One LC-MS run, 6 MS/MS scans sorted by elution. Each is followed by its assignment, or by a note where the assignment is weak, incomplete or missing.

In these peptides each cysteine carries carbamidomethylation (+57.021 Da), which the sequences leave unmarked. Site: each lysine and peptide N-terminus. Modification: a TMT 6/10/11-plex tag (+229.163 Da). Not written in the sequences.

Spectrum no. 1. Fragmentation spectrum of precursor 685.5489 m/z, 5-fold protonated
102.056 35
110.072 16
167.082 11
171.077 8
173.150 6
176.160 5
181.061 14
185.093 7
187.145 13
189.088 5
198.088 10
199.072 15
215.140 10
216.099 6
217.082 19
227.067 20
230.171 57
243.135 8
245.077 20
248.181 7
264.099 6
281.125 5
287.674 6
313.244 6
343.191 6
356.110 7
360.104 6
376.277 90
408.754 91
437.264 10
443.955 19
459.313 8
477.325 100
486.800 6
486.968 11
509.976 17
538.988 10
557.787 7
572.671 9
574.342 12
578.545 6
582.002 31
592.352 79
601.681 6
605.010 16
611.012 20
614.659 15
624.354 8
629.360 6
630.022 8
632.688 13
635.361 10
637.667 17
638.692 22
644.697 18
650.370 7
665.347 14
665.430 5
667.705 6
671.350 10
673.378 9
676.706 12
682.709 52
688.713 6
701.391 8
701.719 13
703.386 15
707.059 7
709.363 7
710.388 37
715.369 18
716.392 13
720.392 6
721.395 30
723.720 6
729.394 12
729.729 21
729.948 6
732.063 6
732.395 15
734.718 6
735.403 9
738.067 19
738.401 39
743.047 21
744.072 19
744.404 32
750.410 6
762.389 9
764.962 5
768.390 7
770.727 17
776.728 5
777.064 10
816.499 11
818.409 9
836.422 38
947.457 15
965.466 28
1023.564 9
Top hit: KNDGVKESS[+79.9663]ESTNTTIEDEDTK
ID confidence: 30%
Lower-ranked matches: KNDGVKESSES[+79.9663]TNTTIEDEDTK 25%; KNDGVKES[+79.9663]SESTNTTIEDEDTK 25%; KNDGVKESSEST[+79.9663]NTTIEDEDTK 15%
From protein: Calcium/calmodulin-dependent protein kinase type II subunit alpha (Camk2a, P11798)
Protein positions: 323-344
Measured neutral mass: 3422.708 Da
Identified fragments for the first candidate: 376.277 y1; 477.325 y2; 592.352 y3; 721.395 y4; 836.422 y5; 965.466 y6; 816.499 b3; 408.754 b3++; 437.264 b4++; 486.800 b5++; 665.430 b6++; 443.955 b6+++; 729.948 b7++; 486.968 b7+++; 614.659 b10+++; 715.369 b13+++; 459.313 y2-H2O; 574.342 y3-H2O; 287.674 y3-H2O++; 703.386 y4-H2O; 818.409 y5-H2O; 947.457 y6-H2O; 1023.564 b13-H3PO4++; 360.104 int(DED); 102.056 imm. E; 230.171 intact tag

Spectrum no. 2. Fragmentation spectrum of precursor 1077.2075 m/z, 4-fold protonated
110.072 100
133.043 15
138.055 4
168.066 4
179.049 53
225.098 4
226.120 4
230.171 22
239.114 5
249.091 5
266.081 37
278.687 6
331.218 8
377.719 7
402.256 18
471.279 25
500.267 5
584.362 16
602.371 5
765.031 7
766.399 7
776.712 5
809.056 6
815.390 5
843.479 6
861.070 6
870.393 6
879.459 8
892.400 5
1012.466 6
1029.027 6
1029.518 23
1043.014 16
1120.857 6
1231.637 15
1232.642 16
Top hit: TAS[+79.9663]LTSASSVDGSRPQPCAHSDSSEGM[+15.9949]GQVNHTM[+15.9949]EVSC
ID confidence: 45%
Lower-ranked matches: TASLT[+79.9663]SASSVDGSRPQPCAHSDSSEGM[+15.9949]GQVNHTM[+15.9949]EVSC 20%; TASLTS[+79.9663]ASSVDGSRPQPCAHSDSSEGM[+15.9949]GQVNHTM[+15.9949]EVSC 15%
Measured neutral mass: 4304.801 Da
Identified fragments for the first candidate: 179.049 y1; 266.081 y2; 331.218 b1; 402.256 b2; 815.390 b14++; 870.393 b23+++; 471.279 b3-H3PO4; 584.362 b4-H3PO4; 843.479 b7-H3PO4; 1231.637 b11-H3PO4; 766.399 b14-H3PO4++; 1043.014 b19-H3PO4++; 225.098 int(HS); 226.120 int(PQ); 239.114 int(HT); 249.091 int(TM[+15.9949]); 110.072 imm. H; 133.043 imm. C(cam); 230.171 intact tag; 1232.642 b11-H3PO4 isotope

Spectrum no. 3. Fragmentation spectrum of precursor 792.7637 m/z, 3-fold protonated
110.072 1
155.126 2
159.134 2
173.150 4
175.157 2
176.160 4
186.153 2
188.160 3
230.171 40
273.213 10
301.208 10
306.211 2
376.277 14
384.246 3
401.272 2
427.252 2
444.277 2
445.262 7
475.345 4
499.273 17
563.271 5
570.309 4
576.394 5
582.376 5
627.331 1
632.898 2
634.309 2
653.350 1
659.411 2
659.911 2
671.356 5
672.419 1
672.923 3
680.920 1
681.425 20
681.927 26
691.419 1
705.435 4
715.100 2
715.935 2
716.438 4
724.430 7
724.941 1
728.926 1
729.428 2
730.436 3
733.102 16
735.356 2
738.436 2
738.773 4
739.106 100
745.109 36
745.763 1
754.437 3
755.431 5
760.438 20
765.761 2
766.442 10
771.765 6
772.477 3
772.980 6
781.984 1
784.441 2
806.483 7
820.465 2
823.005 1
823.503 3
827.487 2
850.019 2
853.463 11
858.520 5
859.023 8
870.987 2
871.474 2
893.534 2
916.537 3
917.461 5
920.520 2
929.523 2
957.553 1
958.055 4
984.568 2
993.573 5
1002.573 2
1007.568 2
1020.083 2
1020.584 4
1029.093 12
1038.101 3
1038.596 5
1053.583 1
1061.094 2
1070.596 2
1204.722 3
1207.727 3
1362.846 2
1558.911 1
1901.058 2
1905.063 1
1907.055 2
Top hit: AM[+15.9949]DATLS[+79.9663]PTKTETVK
ID confidence: 99%
Cleavages seen: 12 of 14
From protein: Microtubule-actin cross-linking factor 1, isoforms 1/2/3/4 (Macf1, Q9QXZ0)
Protein positions: 4452-4466
Measured neutral mass: 2375.269 Da
Identified fragments: 376.277 y1; 475.345 y2; 576.394 y3; 705.435 y4; 806.483 y5; 582.376 y6++; 632.898 y7++; 681.425 y8++; 301.208 b1; 563.271 b3; 634.309 b4; 735.356 b5; 672.419 y8-H2O++; 715.935 y9-H3PO4++; 772.477 y10-H3PO4++; 823.005 y11-H3PO4++; 858.520 y12-H3PO4++; 384.246 b2-CH4SO; 499.273 b3-CH4SO; 570.309 b4-CH4SO; 671.356 b5-CH4SO; 784.441 b6-CH4SO; 917.461 b7-H3PO4; 273.213 a1; 230.171 intact tag; 681.927 y8++ isotope; 716.438 y9-H3PO4++ isotope; 772.980 y10-H3PO4++ isotope; 859.023 y12-H3PO4++ isotope

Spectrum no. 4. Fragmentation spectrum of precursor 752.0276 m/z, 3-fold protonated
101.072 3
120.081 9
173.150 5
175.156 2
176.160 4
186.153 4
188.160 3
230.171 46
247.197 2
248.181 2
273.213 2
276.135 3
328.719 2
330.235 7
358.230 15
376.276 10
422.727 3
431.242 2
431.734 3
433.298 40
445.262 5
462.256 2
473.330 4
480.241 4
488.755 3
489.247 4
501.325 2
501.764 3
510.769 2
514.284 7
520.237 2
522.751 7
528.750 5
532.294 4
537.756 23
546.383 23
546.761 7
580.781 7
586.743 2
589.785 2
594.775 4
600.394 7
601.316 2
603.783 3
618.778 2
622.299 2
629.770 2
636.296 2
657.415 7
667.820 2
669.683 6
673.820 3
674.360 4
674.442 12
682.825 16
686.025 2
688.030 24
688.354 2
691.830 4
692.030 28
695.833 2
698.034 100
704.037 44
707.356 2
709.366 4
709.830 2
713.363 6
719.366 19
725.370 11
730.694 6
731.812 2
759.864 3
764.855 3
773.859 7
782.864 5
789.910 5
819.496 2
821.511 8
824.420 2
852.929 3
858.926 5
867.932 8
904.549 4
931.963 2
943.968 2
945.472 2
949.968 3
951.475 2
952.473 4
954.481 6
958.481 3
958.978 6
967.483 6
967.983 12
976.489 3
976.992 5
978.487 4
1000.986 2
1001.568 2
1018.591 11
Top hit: QSSS[+79.9663]SRDDNM[+15.9949]FQIGK
ID confidence: 55%
Lower-ranked matches: QSSSS[+79.9663]RDDNM[+15.9949]FQIGK 35%; QSS[+79.9663]SSRDDNM[+15.9949]FQIGK 10%
From protein: Activated RNA polymerase II transcriptional coactivator p15 (Sub1, P11031)
Protein positions: 54-68
Measured neutral mass: 2253.061 Da
Identified fragments for the first candidate: 376.276 y1; 433.298 y2; 546.383 y3; 674.442 y4; 821.511 y5; 358.230 b1; 445.262 b2; 532.294 b3; 586.743 b8++; 657.415 y4-NH3; 904.549 y6-CH4SO; 1018.591 y7-CH4SO; 514.284 b3-H2O; 601.316 b4-H3PO4; 688.354 b5-H3PO4; 422.727 b6-H3PO4++; 480.241 b7-H3PO4++; 537.756 b8-H3PO4++; 594.775 b9-H3PO4++; 330.235 a1; 719.366 p-H3PO4+++; 730.694 p-CH4SO+++; 101.072 imm. Q; 120.081 imm. F; 230.171 intact tag

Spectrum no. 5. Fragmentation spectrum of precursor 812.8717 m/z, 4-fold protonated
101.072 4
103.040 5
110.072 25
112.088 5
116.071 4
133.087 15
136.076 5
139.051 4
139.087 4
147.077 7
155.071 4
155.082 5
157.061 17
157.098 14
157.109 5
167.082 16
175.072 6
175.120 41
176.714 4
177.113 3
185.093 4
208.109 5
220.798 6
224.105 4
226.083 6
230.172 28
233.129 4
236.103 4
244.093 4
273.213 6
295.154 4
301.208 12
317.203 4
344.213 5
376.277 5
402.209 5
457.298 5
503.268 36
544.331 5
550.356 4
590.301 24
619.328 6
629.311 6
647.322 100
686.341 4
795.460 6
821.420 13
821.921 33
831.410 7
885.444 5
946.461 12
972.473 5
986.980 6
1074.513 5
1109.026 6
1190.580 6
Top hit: ASDSGPSSSSSSSSS[+79.9663]PPRTPFPYITCHR
ID confidence: 30%
Lower-ranked matches: ASDSGPSSS[+79.9663]SSSSSSPPRTPFPYITCHR 10%; ASDSGPSS[+79.9663]SSSSSSSPPRTPFPYITCHR 10%; ASDSGPSSSS[+79.9663]SSSSSPPRTPFPYITCHR 5%
Measured neutral mass: 3247.458 Da
Identified fragments for the first candidate: 175.120 y1; 686.341 y5; 946.461 y7; 1190.580 y9; 821.420 y13++; 301.208 b1; 503.268 b3; 590.301 b4; 647.322 b5; 831.410 b7; 157.109 y1-H2O; 295.154 y2-NH3; 629.311 b5-H2O; 273.213 a1; 619.328 a5; 147.077 int(SS-CO); 155.082 int(GP); 157.061 int(SS-H2O); 157.098 int(PS-CO); 167.082 int(PS-H2O); 175.072 int(SS); 185.093 int(PS); 110.072 imm. H; 112.088 imm. R-NH3; 136.076 imm. Y; 230.172 intact tag

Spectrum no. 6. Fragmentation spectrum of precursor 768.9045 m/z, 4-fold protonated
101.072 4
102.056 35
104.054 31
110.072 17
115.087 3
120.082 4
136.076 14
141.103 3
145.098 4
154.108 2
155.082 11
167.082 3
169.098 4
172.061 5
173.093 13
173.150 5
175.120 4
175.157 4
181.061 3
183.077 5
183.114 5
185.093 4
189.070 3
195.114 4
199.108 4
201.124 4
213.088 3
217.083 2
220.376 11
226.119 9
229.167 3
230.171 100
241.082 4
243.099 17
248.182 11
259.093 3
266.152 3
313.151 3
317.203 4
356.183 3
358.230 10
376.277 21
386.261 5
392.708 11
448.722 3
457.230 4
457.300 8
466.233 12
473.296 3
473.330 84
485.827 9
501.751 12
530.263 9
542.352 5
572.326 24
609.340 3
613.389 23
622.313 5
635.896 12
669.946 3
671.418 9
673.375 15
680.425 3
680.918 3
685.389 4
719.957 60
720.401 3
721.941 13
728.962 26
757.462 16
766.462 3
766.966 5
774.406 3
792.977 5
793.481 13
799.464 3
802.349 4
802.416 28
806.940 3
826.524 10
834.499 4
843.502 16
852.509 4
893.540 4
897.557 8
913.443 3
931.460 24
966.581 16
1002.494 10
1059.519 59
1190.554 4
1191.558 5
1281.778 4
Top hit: QVDTEEAGMVTAATASNVKAS[+79.9663]PK
ID confidence: 99%
Cleavages seen: 13 of 22
From protein: PC4 and SFRS1-interacting protein (Psip1, Q99JF8)
Protein positions: 156-178
Measured neutral mass: 3071.589 Da
Identified fragments: 376.277 y1; 473.330 y2; 356.183 y4++; 720.401 y9++; 358.230 b1; 457.300 b2; 572.326 b3; 673.375 b4; 802.416 b5; 931.460 b6; 1002.494 b7; 1059.519 b8; 1190.554 b9; 542.352 y3-H3PO4; 622.313 y3-H2O; 613.389 y4-H3PO4; 485.827 y5-H3PO4++; 635.896 y8-H3PO4++; 671.418 y9-H3PO4++; 721.941 y10-H3PO4++; 757.462 y11-H3PO4++; 792.977 y12-H3PO4++; 843.502 y13-H3PO4++; 913.443 b6-H2O; 145.098 int(TA-CO); 155.082 int(TA-H2O); 173.093 int(TA); 183.114 int(VT-H2O); 189.070 int(GM); 201.124 int(VT); 217.083 int(DT); 241.082 int(EE-H2O); 259.093 int(EE); 101.072 imm. Q; 102.056 imm. E; 104.054 imm. M; 230.171 intact tag; 1191.558 b9 isotope

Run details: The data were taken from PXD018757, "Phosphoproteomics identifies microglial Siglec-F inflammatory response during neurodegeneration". The sample was prepared from Mus musculus. Digestion was done with trypsin. Note that fragmentation was by HCD.